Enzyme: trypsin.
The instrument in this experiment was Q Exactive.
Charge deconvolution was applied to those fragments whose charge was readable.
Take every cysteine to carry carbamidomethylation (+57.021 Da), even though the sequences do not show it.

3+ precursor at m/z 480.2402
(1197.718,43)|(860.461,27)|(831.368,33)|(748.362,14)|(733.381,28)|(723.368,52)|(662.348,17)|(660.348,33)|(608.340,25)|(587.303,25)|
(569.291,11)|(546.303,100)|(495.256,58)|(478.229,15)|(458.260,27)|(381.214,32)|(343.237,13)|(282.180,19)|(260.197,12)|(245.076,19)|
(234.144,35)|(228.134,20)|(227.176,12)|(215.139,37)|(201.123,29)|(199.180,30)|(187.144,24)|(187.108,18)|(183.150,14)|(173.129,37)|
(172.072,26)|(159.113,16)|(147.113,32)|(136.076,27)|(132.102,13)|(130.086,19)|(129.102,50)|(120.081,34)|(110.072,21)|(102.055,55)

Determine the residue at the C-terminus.
K (lysine).

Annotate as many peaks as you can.
y4 495.26, Imm-E 102.06, y6 723.37, y1-H2O 129.10, y2 234.14, Imm-F 120.08, b7 831.37, y3 381.21, y1 147.11, b4 458.26, b5 587.30, y5 608.34, y1-NH3 130.09, y4-NH3 478.23, b3 343.24, b5-H2O 569.29

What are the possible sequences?
1. KTIDEEDLNFSK (99%)